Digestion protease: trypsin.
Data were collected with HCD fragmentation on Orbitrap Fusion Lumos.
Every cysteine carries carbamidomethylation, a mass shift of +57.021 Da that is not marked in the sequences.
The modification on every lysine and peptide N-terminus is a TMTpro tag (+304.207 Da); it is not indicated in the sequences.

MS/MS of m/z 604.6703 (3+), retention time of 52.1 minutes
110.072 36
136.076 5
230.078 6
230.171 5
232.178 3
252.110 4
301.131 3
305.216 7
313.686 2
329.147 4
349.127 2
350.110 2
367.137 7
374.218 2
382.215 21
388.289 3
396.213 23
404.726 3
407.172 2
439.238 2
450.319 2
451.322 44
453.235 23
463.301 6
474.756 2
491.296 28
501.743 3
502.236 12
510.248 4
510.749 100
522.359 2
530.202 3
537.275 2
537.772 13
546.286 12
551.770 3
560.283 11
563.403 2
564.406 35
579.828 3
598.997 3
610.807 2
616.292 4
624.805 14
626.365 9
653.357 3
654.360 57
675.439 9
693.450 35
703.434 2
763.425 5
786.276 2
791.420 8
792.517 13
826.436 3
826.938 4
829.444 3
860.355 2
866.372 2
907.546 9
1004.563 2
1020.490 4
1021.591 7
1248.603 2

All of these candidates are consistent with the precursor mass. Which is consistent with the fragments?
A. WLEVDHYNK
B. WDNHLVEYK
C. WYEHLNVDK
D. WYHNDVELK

It's D: WYHNDVELK. Matched ions (b and y): 2 for A, 2 for B, 4 for C and 17 for D.

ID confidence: very strong, 99%
Fragment matches:
- b5^2, 510.75
- b2, 654.36
- y1, 451.32
- imm. H, 110.07
- y2, 564.41
- y3, 693.45
- b1, 491.30
- b3^2, 396.21
- b4^2, 453.24
- b7^2, 624.81
- y4, 792.52
- b5-NH3^2, 502.24
- b6^2, 560.28
- a2, 626.37
- y3-H2O, 675.44
- y5, 907.55
- b3, 791.42
- y6, 1021.59
- whole tag, 305.22
- int. HND, 367.14
- a1, 463.30
- int. ND, 230.08
- imm. Y, 136.08
- a3, 763.43
- b7-NH3^2, 616.29
- int. HN, 252.11
- b5, 1020.49
- int. NDV, 329.15
- y7^2, 579.83
- int. YHND, 530.20
- b5-H2O^2, 501.74
- int. YH, 301.13
- p-NH3^3, 599.00
- b6-NH3^2, 551.77
- b7, 1248.60
- y6-NH3, 1004.56